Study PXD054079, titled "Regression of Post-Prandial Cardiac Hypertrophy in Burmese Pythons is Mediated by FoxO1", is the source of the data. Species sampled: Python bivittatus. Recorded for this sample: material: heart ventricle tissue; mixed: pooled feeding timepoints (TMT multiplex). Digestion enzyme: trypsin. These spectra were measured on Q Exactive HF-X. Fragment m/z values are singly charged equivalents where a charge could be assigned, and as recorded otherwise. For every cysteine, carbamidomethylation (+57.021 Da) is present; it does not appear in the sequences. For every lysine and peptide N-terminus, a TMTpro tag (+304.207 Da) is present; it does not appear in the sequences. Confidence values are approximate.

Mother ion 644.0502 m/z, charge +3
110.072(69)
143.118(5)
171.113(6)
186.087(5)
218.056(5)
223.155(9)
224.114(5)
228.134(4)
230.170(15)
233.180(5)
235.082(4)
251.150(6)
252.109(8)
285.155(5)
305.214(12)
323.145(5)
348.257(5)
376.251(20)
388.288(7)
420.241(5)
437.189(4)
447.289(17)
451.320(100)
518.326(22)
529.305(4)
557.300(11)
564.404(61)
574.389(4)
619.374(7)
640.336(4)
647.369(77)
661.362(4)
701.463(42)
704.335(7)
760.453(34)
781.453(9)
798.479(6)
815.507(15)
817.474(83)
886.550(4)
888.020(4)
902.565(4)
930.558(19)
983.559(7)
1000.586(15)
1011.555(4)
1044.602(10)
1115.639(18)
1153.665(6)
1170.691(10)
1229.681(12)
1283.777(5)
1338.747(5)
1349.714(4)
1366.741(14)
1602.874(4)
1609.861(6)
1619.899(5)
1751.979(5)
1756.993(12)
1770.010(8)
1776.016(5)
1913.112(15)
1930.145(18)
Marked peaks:
451.320  y1 +K
564.404  y2 +I
701.463  y3 +H
815.507  y4 +N
886.550  y5 +A
1000.586  y6 +N
1170.691  y8 +GI
1283.777  y9 +I
376.251  b1 +A
447.289  b2 +A
518.326  b3 +A
647.369  b4 +E
760.453  b5 +I
817.474  b6 +G
930.558  b7 +I
1044.602  b8 +N
1115.639  b9 +A
1229.681  b10 +N
1366.741  b11 +H
798.479  y4-NH3
983.559  y6-NH3
1153.665  y8-NH3
1349.714  b11-NH3
348.257  a1
619.374  a4
902.565  a7
1338.747  a11
1930.145  prec
143.118  int. IG-CO
171.113  int. IG
186.087  int. NA
223.155  int. HI-CO
224.114  int. NH-CO
228.134  int. IN
251.150  int. HI
252.109  int. NH
285.155  int. GIN
323.145  int. ANH
437.189  int. NANH
110.072  Imm-H
305.214  whole tag
ID: AAAEIGINANHIK
Match probability: 99%
Alternatives: none in contention
Mods: only the fixed ones
Chemical formula: C73[13C]14H146N20[15N]4O24
Calculated mass: 1929.1293 Da
Error: -0.3 ppm
Share of listed intensity explained: 84%
Source protein: C-1-tetrahydrofolate synthase, cytoplasmic (LOC103050569, A0A9F2R0I5)
Species: Python bivittatus
Precursor neutral mass: 1929.129 Da
Residues whose order the peaks leave open: none